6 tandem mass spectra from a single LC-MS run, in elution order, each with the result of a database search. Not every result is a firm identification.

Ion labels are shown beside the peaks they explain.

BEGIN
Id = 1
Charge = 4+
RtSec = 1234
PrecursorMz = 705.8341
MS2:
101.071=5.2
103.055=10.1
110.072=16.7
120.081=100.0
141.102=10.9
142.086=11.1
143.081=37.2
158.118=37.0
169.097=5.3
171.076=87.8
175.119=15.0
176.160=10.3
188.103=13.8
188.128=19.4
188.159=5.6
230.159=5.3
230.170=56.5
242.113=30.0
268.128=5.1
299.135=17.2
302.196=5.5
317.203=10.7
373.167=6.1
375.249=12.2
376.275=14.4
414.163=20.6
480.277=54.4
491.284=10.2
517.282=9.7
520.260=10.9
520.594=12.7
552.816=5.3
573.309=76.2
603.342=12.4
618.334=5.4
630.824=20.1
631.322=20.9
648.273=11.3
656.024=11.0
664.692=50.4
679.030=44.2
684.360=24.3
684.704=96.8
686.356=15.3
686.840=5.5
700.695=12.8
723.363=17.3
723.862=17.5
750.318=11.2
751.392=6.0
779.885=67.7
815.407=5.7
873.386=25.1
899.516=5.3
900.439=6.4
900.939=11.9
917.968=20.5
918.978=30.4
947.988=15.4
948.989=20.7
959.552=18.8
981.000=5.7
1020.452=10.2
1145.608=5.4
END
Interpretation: no peptide assigned

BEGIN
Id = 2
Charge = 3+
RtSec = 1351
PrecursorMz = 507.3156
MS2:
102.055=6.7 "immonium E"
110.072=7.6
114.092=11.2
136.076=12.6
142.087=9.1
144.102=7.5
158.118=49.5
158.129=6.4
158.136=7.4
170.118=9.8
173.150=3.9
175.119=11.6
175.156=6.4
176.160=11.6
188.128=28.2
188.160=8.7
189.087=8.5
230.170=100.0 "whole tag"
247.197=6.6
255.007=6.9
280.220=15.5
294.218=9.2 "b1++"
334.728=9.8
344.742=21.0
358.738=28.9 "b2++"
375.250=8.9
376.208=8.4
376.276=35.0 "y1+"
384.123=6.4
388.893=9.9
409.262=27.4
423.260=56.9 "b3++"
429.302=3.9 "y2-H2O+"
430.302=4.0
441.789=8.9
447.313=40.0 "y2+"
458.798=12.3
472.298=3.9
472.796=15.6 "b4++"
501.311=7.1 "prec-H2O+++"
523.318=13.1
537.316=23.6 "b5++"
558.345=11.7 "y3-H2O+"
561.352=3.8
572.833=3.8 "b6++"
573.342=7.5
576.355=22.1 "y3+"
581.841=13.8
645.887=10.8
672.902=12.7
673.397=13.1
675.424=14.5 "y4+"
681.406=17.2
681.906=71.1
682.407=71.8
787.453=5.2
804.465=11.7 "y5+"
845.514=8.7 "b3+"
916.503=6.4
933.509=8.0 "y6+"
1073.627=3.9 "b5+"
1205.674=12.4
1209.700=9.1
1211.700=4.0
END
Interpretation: [+229.1629]-K[+229.1629]EEVEAK[+229.1629]
How sure: probable, 95%
Competing matches: none close
Theoretical neutral mass: 1518.9226 Da
Bonds covered: 6 of 6

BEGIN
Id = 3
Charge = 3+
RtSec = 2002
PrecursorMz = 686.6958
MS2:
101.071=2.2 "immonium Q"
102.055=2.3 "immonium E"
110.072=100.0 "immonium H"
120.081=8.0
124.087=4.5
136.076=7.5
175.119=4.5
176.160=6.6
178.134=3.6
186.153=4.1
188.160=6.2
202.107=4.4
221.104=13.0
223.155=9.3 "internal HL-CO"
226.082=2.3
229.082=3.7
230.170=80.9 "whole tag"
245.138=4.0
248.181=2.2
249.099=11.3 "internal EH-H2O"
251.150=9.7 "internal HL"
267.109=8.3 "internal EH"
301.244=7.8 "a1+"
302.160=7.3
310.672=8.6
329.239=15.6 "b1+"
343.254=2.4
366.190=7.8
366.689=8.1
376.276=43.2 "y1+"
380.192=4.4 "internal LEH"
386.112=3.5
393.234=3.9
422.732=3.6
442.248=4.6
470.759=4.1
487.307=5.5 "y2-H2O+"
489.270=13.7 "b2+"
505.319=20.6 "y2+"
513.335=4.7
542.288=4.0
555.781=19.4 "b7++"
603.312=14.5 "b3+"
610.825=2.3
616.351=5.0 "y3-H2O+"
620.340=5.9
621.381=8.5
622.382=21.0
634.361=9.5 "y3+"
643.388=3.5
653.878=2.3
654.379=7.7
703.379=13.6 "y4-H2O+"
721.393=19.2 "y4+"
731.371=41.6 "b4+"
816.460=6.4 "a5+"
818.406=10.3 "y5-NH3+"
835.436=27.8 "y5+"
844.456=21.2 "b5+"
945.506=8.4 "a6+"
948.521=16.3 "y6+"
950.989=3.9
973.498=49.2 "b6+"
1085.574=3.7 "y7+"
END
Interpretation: [+229.1629]-VC[+57.0215]NQLEHLNSEEK[+229.1629]
How sure: secure, 99%
Competing matches: none close
Theoretical neutral mass: 2057.0617 Da
Bonds covered: 12 of 12

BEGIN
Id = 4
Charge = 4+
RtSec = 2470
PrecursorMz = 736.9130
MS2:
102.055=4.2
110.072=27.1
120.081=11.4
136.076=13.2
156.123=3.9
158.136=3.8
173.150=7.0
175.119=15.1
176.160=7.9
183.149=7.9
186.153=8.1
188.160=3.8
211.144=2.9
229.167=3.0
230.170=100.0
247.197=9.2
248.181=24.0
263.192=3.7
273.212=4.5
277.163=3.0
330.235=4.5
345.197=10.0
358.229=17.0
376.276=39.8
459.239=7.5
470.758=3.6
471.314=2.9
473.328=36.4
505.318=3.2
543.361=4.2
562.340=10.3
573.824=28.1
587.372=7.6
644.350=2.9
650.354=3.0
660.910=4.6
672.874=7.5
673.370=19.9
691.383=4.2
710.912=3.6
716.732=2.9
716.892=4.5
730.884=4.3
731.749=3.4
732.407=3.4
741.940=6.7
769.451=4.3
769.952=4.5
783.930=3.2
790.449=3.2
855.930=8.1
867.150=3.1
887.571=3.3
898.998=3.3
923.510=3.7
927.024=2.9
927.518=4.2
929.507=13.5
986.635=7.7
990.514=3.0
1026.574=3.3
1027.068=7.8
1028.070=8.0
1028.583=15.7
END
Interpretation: not identified

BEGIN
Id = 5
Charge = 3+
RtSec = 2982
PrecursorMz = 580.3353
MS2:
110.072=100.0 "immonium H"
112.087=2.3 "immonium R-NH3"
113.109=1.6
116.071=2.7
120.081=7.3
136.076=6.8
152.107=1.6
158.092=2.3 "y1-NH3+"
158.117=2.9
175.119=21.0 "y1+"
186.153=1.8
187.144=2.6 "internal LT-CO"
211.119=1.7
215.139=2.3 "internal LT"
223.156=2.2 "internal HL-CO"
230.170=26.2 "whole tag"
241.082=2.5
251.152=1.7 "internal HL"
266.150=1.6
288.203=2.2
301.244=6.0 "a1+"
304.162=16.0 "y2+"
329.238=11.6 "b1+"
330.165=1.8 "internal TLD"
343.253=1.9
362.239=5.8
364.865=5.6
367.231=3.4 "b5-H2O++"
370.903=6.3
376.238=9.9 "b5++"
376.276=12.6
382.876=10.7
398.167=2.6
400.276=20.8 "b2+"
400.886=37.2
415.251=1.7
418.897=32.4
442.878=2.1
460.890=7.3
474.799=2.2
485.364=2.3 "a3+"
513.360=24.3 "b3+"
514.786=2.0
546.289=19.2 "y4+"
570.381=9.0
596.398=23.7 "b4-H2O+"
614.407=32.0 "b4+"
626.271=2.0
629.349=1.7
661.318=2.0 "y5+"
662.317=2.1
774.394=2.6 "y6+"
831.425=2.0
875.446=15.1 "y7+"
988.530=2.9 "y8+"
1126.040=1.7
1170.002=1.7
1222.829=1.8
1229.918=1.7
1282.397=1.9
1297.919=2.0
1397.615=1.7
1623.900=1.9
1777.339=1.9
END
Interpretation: [+229.1629]-VALTHLTLDLEER
How sure: secure, 99%
Competing matches: none close
Theoretical neutral mass: 1737.9828 Da
Bonds covered: 11 of 12

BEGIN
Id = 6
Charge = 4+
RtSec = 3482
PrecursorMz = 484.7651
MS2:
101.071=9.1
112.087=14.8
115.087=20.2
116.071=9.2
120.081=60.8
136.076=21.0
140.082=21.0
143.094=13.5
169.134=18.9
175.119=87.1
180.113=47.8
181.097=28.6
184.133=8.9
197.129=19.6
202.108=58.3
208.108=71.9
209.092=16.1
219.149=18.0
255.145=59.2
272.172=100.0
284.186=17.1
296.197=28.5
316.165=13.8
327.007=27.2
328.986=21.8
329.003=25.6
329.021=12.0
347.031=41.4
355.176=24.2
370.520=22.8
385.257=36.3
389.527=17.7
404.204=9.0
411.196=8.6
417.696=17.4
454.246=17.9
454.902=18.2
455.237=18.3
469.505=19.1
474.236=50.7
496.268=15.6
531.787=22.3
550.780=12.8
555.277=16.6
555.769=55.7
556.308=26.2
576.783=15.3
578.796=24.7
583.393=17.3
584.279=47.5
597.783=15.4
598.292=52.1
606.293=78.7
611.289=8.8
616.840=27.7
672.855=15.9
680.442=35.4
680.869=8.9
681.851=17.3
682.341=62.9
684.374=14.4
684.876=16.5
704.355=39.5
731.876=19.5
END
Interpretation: no reliable match

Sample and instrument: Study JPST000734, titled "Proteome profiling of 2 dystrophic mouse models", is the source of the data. Taxon: Mus musculus. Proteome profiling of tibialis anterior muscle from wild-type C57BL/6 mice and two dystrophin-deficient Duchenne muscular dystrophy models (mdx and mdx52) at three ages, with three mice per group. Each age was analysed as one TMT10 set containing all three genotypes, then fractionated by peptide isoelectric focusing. Recorded for this sample: strain: C57BL/6 background; material: tibialis anterior muscle; health: mixed: healthy and Duchenne muscular dystrophy models; multiplexed genotypes: wild type, mdx, mdx52 (3 mice each); fraction: IEF fraction 71. The proteins underwent trypsin digestion. Note that the data were acquired on Q Exactive with HCD fragmentation.